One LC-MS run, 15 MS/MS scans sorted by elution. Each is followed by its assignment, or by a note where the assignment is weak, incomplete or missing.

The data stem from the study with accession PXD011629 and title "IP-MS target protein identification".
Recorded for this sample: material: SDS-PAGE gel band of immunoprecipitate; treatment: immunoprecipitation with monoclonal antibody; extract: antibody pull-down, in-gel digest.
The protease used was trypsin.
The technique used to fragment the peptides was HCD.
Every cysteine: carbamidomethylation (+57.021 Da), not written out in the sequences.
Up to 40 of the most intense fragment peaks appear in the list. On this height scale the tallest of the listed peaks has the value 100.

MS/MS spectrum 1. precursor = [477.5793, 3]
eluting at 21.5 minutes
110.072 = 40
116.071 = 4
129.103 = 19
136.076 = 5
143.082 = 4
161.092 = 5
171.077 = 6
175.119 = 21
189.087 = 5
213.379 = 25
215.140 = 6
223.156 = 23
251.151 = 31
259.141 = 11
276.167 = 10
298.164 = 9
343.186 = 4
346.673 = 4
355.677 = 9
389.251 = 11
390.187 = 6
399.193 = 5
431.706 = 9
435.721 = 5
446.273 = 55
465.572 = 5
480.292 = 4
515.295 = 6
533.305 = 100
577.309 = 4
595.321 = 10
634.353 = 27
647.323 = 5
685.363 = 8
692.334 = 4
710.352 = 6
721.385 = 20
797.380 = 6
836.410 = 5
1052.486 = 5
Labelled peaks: {"175.119": "y1", "276.167": "y2", "389.251": "y3", "446.273": "y4", "533.305": "y5", "634.353": "y6", "721.385": "y7", "836.410": "y8", "1052.486": "y10", "251.151": "b2", "480.292": "b4", "595.321": "b5", "298.164": "b5++", "710.352": "b6", "355.677": "b6++", "797.380": "b7", "399.193": "b7++", "259.141": "y2-NH3", "515.295": "y5-H2O", "577.309": "b5-H2O", "692.334": "b6-H2O", "346.673": "b6-H2O++", "390.187": "b7-H2O++", "223.156": "a2", "161.092": "int(ST-CO)", "171.077": "int(ST-H2O)", "189.087": "int(ST)", "215.140": "int(LT)", "110.072": "imm H"}
Shortlist: {"HLKTDDSTSGLTR": 0.99}
Calculated monoisotopic mass: 1429.7161 Da; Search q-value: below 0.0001

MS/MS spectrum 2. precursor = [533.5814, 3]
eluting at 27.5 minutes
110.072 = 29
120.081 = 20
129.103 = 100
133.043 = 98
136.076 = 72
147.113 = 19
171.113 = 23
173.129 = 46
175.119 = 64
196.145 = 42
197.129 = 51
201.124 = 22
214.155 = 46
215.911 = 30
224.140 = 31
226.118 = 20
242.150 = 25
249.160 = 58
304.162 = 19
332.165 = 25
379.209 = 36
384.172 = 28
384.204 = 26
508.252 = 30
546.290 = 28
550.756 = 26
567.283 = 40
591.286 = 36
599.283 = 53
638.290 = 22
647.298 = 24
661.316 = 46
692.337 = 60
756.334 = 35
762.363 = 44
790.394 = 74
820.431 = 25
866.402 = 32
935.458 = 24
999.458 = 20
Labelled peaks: {"175.119": "y1", "379.209": "y3", "508.252": "y4", "756.334": "y6", "999.458": "y8", "550.756": "y9++", "599.283": "y10++", "242.150": "b2", "591.286": "y5-CH4SO", "692.337": "y6-CH4SO", "820.431": "y7-CH4SO", "935.458": "y8-CH4SO", "567.283": "y10-CH4SO++", "224.140": "b2-H2O", "384.172": "b3-H2O", "214.155": "a2", "120.081": "imm F", "133.043": "imm C(cam)"}
Shortlist: {"QLCPTDKTM[+15.9949]EFGR": 0.99}
Calculated monoisotopic mass: 1597.7229 Da; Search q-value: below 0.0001

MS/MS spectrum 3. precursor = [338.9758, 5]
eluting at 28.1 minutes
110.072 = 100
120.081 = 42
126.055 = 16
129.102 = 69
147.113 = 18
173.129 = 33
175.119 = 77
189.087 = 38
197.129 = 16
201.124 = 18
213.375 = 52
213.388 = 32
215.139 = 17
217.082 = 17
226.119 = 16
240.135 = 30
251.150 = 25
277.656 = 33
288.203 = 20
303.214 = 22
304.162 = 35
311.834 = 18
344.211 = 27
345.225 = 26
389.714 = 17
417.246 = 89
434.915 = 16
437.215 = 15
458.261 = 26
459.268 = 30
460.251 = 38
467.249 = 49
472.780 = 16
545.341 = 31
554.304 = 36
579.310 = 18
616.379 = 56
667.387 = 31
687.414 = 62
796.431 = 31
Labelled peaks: {"175.119": "y1", "304.162": "y2", "417.246": "y3", "554.304": "y4", "277.656": "y4++", "667.387": "y5", "796.431": "y6", "467.249": "y7++", "311.834": "y7+++", "434.915": "y10+++", "389.714": "y6-H2O++", "579.310": "y9-NH3++", "189.087": "int(SE-CO)", "217.082": "int(SE)", "251.150": "int(LH)", "110.072": "imm H"}
Shortlist: {"GSEDKQLHELHLER": 0.99}
Calculated monoisotopic mass: 1689.8434 Da; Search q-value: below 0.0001

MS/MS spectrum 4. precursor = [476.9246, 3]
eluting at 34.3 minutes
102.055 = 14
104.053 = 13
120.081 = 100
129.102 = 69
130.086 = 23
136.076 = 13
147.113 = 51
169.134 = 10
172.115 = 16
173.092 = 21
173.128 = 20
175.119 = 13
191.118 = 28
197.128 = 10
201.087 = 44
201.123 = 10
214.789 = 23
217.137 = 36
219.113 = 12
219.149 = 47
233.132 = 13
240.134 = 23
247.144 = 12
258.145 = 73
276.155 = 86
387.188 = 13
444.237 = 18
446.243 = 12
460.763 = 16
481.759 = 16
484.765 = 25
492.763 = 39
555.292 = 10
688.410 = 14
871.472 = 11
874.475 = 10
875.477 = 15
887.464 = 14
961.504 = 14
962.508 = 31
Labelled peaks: {"147.113": "y1", "887.464": "y8", "444.237": "y8++", "492.763": "y9++", "129.102": "y1-H2O", "130.086": "y1-NH3", "201.123": "y2-NH3", "460.763": "y9-CH4SO++", "217.137": "a2", "102.055": "imm E", "104.053": "imm M"}
Shortlist: {"MLSLPPAKEPM[+15.9949]AK": 0.75, "M[+15.9949]LSLPPAKEPMAK": 0.10}

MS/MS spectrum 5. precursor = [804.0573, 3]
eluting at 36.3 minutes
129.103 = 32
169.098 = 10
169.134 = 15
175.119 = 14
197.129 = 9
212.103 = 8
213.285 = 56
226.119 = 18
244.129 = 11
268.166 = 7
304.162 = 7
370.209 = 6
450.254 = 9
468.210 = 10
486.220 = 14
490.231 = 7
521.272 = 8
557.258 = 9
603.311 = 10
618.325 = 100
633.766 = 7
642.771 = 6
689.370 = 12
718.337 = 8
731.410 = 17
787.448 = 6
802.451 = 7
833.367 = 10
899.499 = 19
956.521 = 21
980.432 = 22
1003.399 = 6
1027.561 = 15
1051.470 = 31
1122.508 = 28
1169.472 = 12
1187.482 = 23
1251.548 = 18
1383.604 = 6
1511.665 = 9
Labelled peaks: {"521.272": "y4", "618.325": "y5", "731.410": "y6", "802.451": "y7", "899.499": "y8", "450.254": "y8++", "956.521": "y9", "1027.561": "y10", "1003.399": "b9", "1187.482": "b11", "642.771": "b12++", "1383.604": "b13", "1511.665": "b15", "129.103": "y1-H2O", "212.103": "b3-H2O", "1169.472": "b11-H2O", "633.766": "b12-H2O++", "169.098": "int(PA)", "169.134": "int(PV-CO)", "197.129": "int(PV)", "226.119": "int(AGP)", "268.166": "int(PVA)"}
Shortlist: {"GTAEDEERDPSPVAGPALPPNYK": 0.90}
Calculated monoisotopic mass: 2409.1448 Da; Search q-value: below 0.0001

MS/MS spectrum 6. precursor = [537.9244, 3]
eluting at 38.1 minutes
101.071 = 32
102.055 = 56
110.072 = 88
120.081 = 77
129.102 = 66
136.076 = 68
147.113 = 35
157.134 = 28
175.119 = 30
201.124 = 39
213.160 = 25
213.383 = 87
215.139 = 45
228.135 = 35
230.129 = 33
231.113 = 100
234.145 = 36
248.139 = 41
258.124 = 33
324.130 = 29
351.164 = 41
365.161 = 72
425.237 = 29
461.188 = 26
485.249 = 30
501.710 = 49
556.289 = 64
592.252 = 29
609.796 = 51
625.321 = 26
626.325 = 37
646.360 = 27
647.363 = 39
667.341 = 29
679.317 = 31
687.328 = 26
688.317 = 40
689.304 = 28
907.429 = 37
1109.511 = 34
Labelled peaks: {"679.317": "y6", "907.429": "y8", "1109.511": "y10", "201.124": "y2-H2O", "258.124": "b2-H2O", "485.249": "b4-H2O", "556.289": "b5-H2O", "687.328": "b6-H2O", "688.317": "b6-NH3", "101.071": "a1", "248.139": "a2", "324.130": "int(EHG)", "461.188": "int(EHGH)", "102.055": "imm E", "110.072": "imm H", "120.081": "imm F"}
Shortlist: {"QFVQAMVEHGHELS": 0.60}

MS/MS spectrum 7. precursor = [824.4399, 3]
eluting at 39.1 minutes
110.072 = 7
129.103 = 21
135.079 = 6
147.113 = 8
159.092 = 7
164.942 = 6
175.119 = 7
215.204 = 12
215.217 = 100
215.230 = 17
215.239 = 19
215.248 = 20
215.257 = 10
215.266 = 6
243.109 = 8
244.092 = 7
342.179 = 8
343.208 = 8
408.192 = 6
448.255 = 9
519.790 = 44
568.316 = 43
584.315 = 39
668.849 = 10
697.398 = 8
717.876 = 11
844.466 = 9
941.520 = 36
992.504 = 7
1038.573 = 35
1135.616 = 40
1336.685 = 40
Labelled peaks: {"175.119": "y1", "584.315": "y6", "844.466": "y8", "941.520": "y9", "1038.573": "y10", "519.790": "y10++", "1135.616": "y11", "568.316": "y11++", "343.208": "b3", "697.398": "b6", "1336.685": "b13", "668.849": "b13++", "342.179": "int(PPF)"}
Shortlist: {"SRVPEKPASGPTEPPPFLPPAGSR": 0.90}
Calculated monoisotopic mass: 2470.2969 Da; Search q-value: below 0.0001

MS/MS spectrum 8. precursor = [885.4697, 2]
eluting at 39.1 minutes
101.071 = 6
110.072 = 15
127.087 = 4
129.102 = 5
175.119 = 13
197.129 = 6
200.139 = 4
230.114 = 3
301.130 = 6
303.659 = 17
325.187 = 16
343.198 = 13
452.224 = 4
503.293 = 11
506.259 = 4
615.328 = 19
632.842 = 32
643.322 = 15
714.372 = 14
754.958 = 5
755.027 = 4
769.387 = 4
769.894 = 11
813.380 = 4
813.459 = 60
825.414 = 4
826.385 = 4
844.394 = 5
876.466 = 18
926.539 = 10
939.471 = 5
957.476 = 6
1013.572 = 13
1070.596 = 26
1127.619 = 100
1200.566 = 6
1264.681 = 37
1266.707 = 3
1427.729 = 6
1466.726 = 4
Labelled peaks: {"175.119": "y1", "503.293": "y4", "813.459": "y7", "926.539": "y8", "1013.572": "y9", "1070.596": "y10", "1127.619": "y11", "1264.681": "y12", "632.842": "y12++", "1427.729": "y13", "714.372": "y13++", "343.198": "b3", "506.259": "b4", "643.322": "b5", "844.394": "b8", "957.476": "b9", "769.894": "y14-NH3++", "197.129": "b2-H2O", "325.187": "b3-H2O", "826.385": "b8-H2O", "939.471": "b9-H2O", "615.328": "a5", "876.466": "parent-H2O++", "230.114": "int(TQ)", "301.130": "int(YH)", "101.071": "imm Q", "110.072": "imm H"}
Shortlist: {"LTQYHGGSLPNVSQLR": 0.99}
Calculated monoisotopic mass: 1768.9220 Da; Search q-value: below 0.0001

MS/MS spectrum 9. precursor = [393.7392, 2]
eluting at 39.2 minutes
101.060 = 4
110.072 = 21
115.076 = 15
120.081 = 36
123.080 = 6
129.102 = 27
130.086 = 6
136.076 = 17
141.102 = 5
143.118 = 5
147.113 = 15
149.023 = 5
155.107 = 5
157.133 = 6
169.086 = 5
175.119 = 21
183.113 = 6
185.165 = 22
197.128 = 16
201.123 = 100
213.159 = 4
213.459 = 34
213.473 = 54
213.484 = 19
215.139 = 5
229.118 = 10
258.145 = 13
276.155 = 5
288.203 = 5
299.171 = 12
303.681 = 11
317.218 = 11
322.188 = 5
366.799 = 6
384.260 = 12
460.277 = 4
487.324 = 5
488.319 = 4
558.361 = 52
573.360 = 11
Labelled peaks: {"147.113": "y1", "317.218": "y3", "487.324": "y5", "558.361": "y6", "229.118": "b2", "129.102": "y1-H2O", "130.086": "y1-NH3", "201.123": "a2", "299.171": "int(AGIG)"}
Shortlist: {"DIAGIGLK": 0.75}

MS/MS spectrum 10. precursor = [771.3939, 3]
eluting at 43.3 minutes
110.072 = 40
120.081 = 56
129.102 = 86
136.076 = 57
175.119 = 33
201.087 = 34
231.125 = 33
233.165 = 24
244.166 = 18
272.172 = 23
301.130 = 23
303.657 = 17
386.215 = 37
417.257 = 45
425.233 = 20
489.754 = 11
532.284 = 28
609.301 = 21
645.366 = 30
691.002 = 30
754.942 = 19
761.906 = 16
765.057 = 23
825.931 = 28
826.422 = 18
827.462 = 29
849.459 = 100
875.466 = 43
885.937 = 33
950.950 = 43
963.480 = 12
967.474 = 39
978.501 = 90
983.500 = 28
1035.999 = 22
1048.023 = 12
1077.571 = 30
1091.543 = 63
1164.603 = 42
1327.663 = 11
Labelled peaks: {"175.119": "y1", "417.257": "y3", "532.284": "y4", "645.366": "y5", "849.459": "y7", "425.233": "y7++", "978.501": "y8", "489.754": "y8++", "1077.571": "y9", "1164.603": "y10", "1327.663": "y11", "885.937": "y16++", "967.474": "y17++", "1035.999": "y18++", "691.002": "y18+++", "1091.543": "y19-NH3++", "609.301": "b11-H2O++", "301.130": "int(HY)", "110.072": "imm H", "120.081": "imm F", "136.076": "imm Y"}
Shortlist: {"IKHYAGDVTYSVEGFIDKNR": 0.99}
Calculated monoisotopic mass: 2311.1597 Da; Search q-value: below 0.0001

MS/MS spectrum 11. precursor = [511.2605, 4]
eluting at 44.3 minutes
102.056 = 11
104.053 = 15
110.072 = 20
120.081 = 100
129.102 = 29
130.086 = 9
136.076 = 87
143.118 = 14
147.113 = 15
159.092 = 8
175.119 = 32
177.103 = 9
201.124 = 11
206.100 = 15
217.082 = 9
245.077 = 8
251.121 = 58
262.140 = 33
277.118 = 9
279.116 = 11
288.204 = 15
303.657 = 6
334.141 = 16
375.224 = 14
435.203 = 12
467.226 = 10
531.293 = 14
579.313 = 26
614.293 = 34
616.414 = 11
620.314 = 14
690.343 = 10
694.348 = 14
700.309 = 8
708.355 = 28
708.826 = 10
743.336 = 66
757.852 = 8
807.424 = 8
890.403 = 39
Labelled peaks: {"147.113": "y1", "262.140": "y2", "375.224": "y3", "579.313": "y5", "708.355": "y6", "807.424": "y7", "129.102": "y1-H2O", "130.086": "y1-NH3", "690.343": "y6-H2O", "620.314": "y11-H2O++", "201.124": "int(VT)", "334.141": "int(EGF)", "102.056": "imm E", "110.072": "imm H", "120.081": "imm F", "136.076": "imm Y"}
Shortlist: {"IKHYAGDVTYSVEGFIDK": 0.90}
Calculated monoisotopic mass: 2041.0157 Da; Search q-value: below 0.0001

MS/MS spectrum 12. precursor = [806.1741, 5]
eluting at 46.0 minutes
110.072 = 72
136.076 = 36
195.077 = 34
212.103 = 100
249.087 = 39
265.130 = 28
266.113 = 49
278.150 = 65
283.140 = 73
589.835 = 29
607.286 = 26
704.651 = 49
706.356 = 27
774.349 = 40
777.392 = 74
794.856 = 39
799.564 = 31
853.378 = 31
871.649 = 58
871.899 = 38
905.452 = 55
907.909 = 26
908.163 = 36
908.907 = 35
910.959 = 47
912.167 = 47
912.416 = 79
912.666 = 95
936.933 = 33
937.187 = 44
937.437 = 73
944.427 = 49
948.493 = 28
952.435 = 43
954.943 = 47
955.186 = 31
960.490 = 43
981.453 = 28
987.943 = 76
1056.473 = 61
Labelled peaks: {"607.286": "y5", "706.356": "y6", "777.392": "y7", "905.452": "y8", "794.856": "y14++", "944.427": "y17++", "987.943": "y18++", "1056.473": "y19++", "704.651": "y19+++", "952.435": "y27+++", "212.103": "b2", "283.140": "b3", "195.077": "b2-NH3", "265.130": "b3-H2O", "266.113": "b3-NH3", "110.072": "imm H", "136.076": "imm Y"}
Shortlist: {"NPAVYNFTHQGAGLNMTVHSALDSDEQSHQAVTEAMR": 0.90}
Calculated monoisotopic mass: 4025.8385 Da; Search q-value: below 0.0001

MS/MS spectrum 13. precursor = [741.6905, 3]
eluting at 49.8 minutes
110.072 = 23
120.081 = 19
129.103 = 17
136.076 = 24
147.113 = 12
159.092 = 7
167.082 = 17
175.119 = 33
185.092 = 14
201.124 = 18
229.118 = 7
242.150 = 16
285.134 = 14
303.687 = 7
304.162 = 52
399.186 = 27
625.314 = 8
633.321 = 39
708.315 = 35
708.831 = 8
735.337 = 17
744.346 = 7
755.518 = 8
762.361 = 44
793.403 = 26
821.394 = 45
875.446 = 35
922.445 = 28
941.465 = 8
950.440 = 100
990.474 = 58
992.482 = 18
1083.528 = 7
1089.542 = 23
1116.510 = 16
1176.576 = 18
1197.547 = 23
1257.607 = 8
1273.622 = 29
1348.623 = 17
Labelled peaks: {"175.119": "y1", "304.162": "y2", "633.321": "y5", "762.361": "y6", "875.446": "y7", "990.474": "y8", "1089.542": "y9", "1176.576": "y10", "1273.622": "y11", "708.315": "b6", "821.394": "b7", "950.440": "b8", "1348.623": "b12", "744.346": "y6-H2O", "1116.510": "b10-H2O", "793.403": "a7", "922.445": "a8", "167.082": "int(PS-H2O)", "185.092": "int(PS)", "201.124": "int(DL-CO)", "229.118": "int(DL)", "399.186": "int(PSVD)", "120.081": "imm F"}
Shortlist: {"FRMESGIEPSVDLETLDER": 0.99}
Calculated monoisotopic mass: 2222.0525 Da; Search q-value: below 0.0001

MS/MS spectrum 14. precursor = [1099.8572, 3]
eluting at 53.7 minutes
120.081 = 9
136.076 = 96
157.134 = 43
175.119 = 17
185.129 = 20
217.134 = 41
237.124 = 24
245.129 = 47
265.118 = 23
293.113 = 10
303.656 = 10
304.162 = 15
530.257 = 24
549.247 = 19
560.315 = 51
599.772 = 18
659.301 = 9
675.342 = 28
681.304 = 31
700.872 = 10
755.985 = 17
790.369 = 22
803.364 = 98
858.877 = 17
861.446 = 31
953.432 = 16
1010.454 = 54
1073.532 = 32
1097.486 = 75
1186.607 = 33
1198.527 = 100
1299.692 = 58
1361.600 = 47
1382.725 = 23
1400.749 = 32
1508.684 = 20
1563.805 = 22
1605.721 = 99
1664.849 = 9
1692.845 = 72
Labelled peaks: {"175.119": "y1", "304.162": "y2", "560.315": "y4", "675.342": "y5", "790.369": "y6", "953.432": "y7", "1010.454": "y8", "1097.486": "y9", "549.247": "y9++", "1198.527": "y10", "599.772": "y10++", "1361.600": "y11", "681.304": "y11++", "1605.721": "y13", "803.364": "y13++", "185.129": "b2", "861.446": "b7", "1073.532": "b9", "1186.607": "b10", "1299.692": "b11", "1400.749": "b12", "700.872": "b12++", "1563.805": "b13", "1692.845": "b14", "858.877": "y14-H2O++", "1382.725": "b12-H2O", "157.134": "a2", "1664.849": "a14", "217.134": "int(PF-CO)", "237.124": "int(TY-CO)", "245.129": "int(PF)", "265.118": "int(TY)", "293.113": "int(YE)", "120.081": "imm F", "136.076": "imm Y"}
Shortlist: {"AIYDIERPDLITYEPFYTSGYDDKQER": 0.99}
Calculated monoisotopic mass: 3296.5514 Da; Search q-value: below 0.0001

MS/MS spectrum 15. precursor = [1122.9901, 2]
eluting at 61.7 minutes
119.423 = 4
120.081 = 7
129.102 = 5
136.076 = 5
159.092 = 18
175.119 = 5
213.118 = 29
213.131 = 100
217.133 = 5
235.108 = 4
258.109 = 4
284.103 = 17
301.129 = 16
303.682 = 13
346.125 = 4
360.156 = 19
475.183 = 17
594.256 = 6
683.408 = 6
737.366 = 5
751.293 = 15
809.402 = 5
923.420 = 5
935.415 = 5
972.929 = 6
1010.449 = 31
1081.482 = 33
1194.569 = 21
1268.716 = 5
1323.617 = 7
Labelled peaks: {"923.420": "y8", "1010.449": "y9", "1081.482": "y10", "1194.569": "y11", "1323.617": "y12", "972.929": "y17++", "301.129": "b2", "129.102": "y1-H2O", "284.103": "b2-NH3", "360.156": "int(PFD)", "475.183": "int(PFDD)", "751.293": "int(PFDDFE)", "120.081": "imm F", "159.092": "imm W"}
Shortlist: {"WNPFDDFEIASCSEDATIK": 0.90}
Calculated monoisotopic mass: 2243.9681 Da; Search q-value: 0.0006